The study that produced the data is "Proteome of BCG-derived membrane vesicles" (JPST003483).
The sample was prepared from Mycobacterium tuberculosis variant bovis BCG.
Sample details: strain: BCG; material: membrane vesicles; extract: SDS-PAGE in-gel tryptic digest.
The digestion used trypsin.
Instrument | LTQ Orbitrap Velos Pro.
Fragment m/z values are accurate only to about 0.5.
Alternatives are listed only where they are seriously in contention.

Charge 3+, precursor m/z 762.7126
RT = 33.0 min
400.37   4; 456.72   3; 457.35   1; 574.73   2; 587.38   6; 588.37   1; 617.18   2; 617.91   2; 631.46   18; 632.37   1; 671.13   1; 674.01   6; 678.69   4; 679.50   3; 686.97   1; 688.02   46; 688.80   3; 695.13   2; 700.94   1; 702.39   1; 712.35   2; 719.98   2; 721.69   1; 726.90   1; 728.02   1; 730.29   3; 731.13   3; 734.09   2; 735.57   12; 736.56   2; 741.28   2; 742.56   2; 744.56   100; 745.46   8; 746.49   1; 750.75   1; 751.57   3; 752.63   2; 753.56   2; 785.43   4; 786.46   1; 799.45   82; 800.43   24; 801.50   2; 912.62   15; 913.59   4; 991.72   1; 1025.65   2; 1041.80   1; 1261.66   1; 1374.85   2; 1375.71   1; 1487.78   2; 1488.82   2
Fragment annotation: y(5) (587.38) | y(8) (912.62) | y(8)++ (456.72) | b(11) (1261.66) | b(11)++ (631.46) | b(12) (1374.85) | b(12)++ (688.02) | b(13)-H2O++ or y(13)-H2O++ (735.57) | y(13)++ or b(13)++ (744.56) | y(7) or b(7) (799.45) | y(5) 13C (588.37) | y(8) 13C (913.59) | b(12) 13C (1375.71)
Sequence: GFQSIHESDM(+15.99)LLLPDPE(+14.02)TAR
Confidence in the match: 35%